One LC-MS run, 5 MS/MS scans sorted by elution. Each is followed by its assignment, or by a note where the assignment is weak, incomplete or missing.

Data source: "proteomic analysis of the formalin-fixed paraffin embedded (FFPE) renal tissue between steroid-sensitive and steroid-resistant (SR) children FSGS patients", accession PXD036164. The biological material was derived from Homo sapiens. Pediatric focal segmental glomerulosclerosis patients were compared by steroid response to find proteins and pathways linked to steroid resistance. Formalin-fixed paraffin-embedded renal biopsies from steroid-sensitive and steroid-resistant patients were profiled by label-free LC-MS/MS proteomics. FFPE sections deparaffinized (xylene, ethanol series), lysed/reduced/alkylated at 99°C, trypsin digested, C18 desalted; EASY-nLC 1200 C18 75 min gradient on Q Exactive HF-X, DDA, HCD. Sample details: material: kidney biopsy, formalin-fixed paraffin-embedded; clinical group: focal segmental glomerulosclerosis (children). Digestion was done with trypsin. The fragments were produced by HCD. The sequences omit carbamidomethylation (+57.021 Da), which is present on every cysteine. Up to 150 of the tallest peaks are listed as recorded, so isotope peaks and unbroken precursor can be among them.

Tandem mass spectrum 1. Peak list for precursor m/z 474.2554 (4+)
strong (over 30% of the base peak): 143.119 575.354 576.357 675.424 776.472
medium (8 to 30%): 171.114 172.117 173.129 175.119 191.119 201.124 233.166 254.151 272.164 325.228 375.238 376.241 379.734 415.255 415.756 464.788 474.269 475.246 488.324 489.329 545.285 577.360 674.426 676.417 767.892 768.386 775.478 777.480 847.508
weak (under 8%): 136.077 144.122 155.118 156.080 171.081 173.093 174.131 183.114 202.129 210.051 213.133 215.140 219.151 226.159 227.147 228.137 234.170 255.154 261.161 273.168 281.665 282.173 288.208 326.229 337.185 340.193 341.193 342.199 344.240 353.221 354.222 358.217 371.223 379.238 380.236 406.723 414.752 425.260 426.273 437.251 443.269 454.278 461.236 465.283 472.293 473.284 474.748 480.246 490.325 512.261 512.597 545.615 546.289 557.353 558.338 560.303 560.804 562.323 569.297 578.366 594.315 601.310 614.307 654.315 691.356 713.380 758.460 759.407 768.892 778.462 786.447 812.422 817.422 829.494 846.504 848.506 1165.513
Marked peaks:
175.119,y1
288.208,y2
425.260,y3
213.133,y3 2+
562.323,y4
281.665,y4 2+
691.356,y5
461.236,y7 2+
1165.513,y9
654.315,y10 2+
767.892,y13 2+
512.261,y13 3+
817.422,y14 2+
545.285,y14 3+
594.315,y15 3+
261.161,b2
337.185,y5-H2O 2+
233.166,a2
234.170,a2 iso1
512.597,y13 3+ iso1
545.615,y14 3+ iso1
Sequence: IFVGGIK[Methyl]EDTEEHHLR
Est. probability: 0.15
Could also be: LFVGGIK[Methyl]EDTEEHHLR (confidence 0.15)

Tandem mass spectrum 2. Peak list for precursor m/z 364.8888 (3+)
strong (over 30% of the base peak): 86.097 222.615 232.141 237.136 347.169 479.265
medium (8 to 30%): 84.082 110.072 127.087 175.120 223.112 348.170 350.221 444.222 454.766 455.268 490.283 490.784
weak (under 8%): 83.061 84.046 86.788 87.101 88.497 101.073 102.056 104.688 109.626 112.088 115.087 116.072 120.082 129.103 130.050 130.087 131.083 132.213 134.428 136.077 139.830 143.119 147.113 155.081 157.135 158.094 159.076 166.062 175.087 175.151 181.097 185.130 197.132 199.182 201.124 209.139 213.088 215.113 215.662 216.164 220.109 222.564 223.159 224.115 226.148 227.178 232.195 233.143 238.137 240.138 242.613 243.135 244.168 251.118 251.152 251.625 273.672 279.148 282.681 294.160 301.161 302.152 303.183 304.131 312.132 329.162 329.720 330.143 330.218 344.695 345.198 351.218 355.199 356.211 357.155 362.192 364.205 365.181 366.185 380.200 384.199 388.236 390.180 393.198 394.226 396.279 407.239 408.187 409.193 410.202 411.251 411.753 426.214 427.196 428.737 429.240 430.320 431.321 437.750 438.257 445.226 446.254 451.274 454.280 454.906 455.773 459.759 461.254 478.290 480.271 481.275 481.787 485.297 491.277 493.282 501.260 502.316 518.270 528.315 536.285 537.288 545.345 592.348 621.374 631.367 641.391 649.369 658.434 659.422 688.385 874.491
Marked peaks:
175.120,y1
430.320,y3
215.662,y3 2+
545.345,y4
658.434,y5
329.720,y5 2+
411.251,y6 2+
454.766,y7 2+
490.283,y8 2+
185.130,b2
158.094,y1-NH3
528.315,y4-NH3
641.391,y5-NH3
446.254,y7-NH3 2+
157.135,a2
244.168,a3
86.097,L/I immonium
112.088,R-NH3 immonium
136.077,Y immonium
87.101,L/I immonium iso1
216.164,y3 2+ iso1
330.218,y5 2+ iso1
411.753,y6 2+ iso1
431.321,y3 iso1
455.268,y7 2+ iso1
455.773,y7 2+ iso2
490.784,y8 2+ iso1
Sequence: LASYLDK[Dimethyl]VR
Est. probability: 0.90
Could also be: none
Theoretical neutral mass: 1091.6339 Da
Bond coverage: 7 of 8

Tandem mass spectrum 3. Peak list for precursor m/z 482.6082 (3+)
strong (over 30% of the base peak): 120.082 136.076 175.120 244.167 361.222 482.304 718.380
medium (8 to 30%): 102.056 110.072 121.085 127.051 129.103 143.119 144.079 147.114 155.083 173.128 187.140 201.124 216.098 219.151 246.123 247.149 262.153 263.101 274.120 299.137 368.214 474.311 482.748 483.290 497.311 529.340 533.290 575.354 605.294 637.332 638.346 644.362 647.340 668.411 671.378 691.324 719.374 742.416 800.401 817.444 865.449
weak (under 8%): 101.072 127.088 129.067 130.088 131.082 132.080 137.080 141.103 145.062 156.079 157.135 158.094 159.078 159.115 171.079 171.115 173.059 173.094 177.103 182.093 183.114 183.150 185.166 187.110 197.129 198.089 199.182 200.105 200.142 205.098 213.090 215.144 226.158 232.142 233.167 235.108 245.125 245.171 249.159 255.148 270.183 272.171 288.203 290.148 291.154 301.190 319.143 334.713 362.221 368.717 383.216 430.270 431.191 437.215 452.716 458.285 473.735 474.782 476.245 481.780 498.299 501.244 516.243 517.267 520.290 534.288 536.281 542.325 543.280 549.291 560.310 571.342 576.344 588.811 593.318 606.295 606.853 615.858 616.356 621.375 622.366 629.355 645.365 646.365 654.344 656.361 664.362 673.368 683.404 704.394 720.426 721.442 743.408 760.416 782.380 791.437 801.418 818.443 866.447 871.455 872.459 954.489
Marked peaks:
175.120,y1
262.153,y2
361.222,y3
474.311,y4
575.354,y5
704.394,y6
615.858,y11 2+
216.098,b2
542.325,b5
671.378,b6
742.416,b7
871.455,b8
158.094,y1-NH3
245.125,y2-NH3
606.853,y11-H2O 2+
664.362,y12-NH3 2+
198.089,b2-H2O
654.344,b6-NH3
954.489,b9-H2O
301.190,a3
102.056,E immonium
616.356,y11 2+ iso1
872.459,b8 iso1
Sequence: TNLK[Methyl]AEAETLVSR
Est. probability: 0.75
Could also be: TNLKAE[Methyl]AETLVSR (confidence 0.15)
Protein's organism: Homo sapiens

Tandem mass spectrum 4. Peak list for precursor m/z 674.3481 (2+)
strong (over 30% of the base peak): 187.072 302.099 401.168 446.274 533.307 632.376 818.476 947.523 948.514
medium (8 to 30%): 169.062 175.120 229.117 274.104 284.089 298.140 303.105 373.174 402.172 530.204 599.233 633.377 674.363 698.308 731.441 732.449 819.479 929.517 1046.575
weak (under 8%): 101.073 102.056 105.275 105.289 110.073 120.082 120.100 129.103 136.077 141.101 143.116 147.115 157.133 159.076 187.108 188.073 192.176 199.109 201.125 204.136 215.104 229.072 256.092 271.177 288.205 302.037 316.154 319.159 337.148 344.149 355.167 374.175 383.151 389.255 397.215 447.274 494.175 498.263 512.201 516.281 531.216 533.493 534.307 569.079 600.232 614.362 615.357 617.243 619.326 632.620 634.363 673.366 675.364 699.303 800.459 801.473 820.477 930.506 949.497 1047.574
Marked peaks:
175.120,y1
288.205,y2
389.255,y3
446.274,y4
533.307,y5
632.376,y6
731.441,y7
818.476,y8
947.523,y9
187.072,b2
302.099,b3
401.168,b4
617.243,b6
271.177,y2-NH3
516.281,y5-NH3
614.362,y6-H2O
800.459,y8-H2O
929.517,y9-H2O
169.062,b2-H2O
284.089,b3-H2O
512.201,b5-H2O
599.233,b6-H2O
698.308,b7-H2O
159.076,a2
274.104,a3
373.174,a4
187.108,internal-SV
201.125,internal-VE-CO
215.104,internal-DV
229.117,internal-VE
298.140,internal-VES-H2O
316.154,internal-VES
344.149,internal-DVE
102.056,E immonium
188.073,b2 iso1
303.105,b3 iso1
374.175,a4 iso1
402.172,b4 iso1
447.274,y4 iso1
534.307,y5 iso1
600.232,b6-H2O iso1
633.377,y6 iso1
732.449,y7 iso1
819.479,y8 iso1
820.477,y8 iso2
Sequence: [Formyl]-SADVESVVSGTLR
Est. probability: 0.90
Could also be: none
Theoretical neutral mass: 1346.6678 Da
Bond coverage: 11 of 12
Protein's organism: Homo sapiens

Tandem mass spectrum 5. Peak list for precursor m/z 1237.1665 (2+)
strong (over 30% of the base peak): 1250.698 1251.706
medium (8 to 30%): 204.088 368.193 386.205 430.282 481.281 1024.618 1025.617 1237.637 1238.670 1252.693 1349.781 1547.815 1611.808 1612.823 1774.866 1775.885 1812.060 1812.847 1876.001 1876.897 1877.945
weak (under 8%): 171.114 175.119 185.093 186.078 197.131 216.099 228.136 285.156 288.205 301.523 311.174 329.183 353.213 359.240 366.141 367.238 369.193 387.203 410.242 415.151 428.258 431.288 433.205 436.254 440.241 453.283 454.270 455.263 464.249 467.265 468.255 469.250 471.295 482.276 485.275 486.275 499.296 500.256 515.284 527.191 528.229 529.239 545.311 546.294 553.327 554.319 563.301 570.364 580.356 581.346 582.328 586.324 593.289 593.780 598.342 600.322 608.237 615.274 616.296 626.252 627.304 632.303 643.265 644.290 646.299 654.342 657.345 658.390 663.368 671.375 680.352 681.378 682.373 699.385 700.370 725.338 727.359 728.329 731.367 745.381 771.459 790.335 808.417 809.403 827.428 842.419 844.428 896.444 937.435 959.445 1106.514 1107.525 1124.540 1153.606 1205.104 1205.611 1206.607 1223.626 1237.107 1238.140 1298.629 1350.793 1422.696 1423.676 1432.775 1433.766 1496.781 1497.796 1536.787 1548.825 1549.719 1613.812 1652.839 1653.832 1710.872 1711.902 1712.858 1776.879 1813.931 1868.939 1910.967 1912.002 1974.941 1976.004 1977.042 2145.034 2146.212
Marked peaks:
175.119,y1
288.205,y2
359.240,y3
430.282,y4
545.311,y5
658.390,y6
771.459,y7
1024.618,y9
1250.698,y11
1349.781,y12
171.114,b2
285.156,b3
386.205,b4
499.296,b5
1124.540,b10
368.193,b4-H2O
481.281,b5-H2O
580.356,b6-H2O
1106.514,b10-H2O
1107.525,b10-NH3
1910.967,b17-H2O
1912.002,b17-NH3
471.295,a5
311.174,internal-INT-H2O
329.183,internal-INT
367.238,internal-PK[Formyl]I
369.193,b4-H2O iso1
431.288,y4 iso1
1025.617,y9 iso1
1251.706,y11 iso1
1350.793,y12 iso1
Sequence: GINTLVTYDM[Oxidation]VPEPK[Formyl]IIDAALR
Est. probability: 0.90
Could also be: none
Theoretical neutral mass: 2472.2934 Da
Bond coverage: 14 of 21
Protein's organism: Homo sapiens